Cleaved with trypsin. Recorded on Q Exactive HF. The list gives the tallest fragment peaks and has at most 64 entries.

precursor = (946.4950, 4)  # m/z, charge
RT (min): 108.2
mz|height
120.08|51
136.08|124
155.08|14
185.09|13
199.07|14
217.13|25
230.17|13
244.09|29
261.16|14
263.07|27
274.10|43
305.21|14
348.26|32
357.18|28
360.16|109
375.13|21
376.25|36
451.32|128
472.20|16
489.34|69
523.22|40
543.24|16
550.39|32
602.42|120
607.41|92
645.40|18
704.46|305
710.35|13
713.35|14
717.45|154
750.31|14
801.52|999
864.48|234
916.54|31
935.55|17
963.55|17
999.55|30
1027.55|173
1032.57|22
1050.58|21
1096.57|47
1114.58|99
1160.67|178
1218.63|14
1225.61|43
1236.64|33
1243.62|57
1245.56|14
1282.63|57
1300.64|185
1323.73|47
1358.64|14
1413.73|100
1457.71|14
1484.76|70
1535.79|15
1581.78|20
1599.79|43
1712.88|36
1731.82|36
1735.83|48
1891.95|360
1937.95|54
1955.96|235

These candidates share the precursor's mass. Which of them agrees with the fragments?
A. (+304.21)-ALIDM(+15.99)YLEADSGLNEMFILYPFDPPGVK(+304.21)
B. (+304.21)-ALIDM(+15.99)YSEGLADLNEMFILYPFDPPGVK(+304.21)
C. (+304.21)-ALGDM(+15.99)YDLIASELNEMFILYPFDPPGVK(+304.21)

Select B ((+304.21)-ALIDM(+15.99)YSEGLADLNEMFILYPFDPPGVK(+304.21)). Totals of matched b and y ions: 17 for A, 22 for B and 13 for C.

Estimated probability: 99%
What each peak is: immonium F (120.08), immonium Y (136.08), int(PG) (155.08), int(NE) (244.09), int(FI) (261.16), int(DM(+15.99)) (263.07), int(SEG) (274.10), tag ion (305.21), a1 (348.26), int(LNE) (357.18), int(PFD) (360.16), int(NEM) (375.13), b1 (376.25), y1 (451.32), int(DLNE) (472.20), b2 (489.34), int(YPFD) (523.22), y2 (550.39), b3 (602.42), y3 (607.41), y4 (704.46), b4 (717.45), y5 (801.52), b5 (864.48), y6 (916.54), b6-CH4SO (963.55), a6 (999.55), b6 (1027.55), b7-CH4SO (1050.58), b7-H2O (1096.57), b7 (1114.58), y8 (1160.67), b8-H2O (1225.61), b9-CH4SO (1236.64), b8 (1243.62), b9-H2O (1282.63), b9 (1300.64), y9 (1323.73), b10 (1413.73), b11 (1484.76), b12-CH4SO (1535.79), b12-H2O (1581.78), b12 (1599.79), b13 (1712.88), b15-CH4SO (1891.95), b15-H2O (1937.95), b15 (1955.96)